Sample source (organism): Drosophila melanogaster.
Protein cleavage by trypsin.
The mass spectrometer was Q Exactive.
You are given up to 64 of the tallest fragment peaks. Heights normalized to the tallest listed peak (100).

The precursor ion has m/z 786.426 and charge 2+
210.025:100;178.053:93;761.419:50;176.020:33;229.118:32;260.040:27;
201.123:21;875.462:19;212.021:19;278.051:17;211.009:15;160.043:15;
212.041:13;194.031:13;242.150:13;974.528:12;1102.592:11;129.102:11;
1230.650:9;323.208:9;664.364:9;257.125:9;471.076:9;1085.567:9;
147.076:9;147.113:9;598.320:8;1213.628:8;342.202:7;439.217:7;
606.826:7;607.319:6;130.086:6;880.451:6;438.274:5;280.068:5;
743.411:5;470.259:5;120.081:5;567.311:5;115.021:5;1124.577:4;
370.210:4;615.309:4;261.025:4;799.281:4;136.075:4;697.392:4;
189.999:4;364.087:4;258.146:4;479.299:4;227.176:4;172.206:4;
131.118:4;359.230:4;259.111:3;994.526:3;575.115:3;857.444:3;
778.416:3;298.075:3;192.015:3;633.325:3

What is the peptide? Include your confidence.
DLLQQVNPPKYEK
Estimated probability: 99%
Competing matches: none in contention

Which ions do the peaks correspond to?
147.11	y1
439.22	y3
567.31	y4
664.36	y5
761.42	y6
875.46	y7
974.53	y8
1102.59	y9
1230.65	y10
229.12	b2
342.20	b3
470.26	b4
598.32	b5
697.39	b6
129.10	y1-H2O
130.09	y1-NH3
258.15	y2-H2O
743.41	y6-H2O
857.44	y7-H2O
1085.57	y9-NH3
1213.63	y10-NH3
606.83	y10-H2O++
607.32	y10-NH3++
201.12	a2
323.21	int(PPK)
370.21	int(LQQ)
615.31	int(PPKYE)
136.08	imm Y

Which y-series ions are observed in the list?
y1, y3, y4, y5, y6, y7, y8, y9 and y10.

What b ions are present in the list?
b2, b3, b4, b5 and b6.

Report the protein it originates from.
RH59876p (Mhc-RB, B8A423), residues 75 to 87 (not unique: other genes encoding it, 2).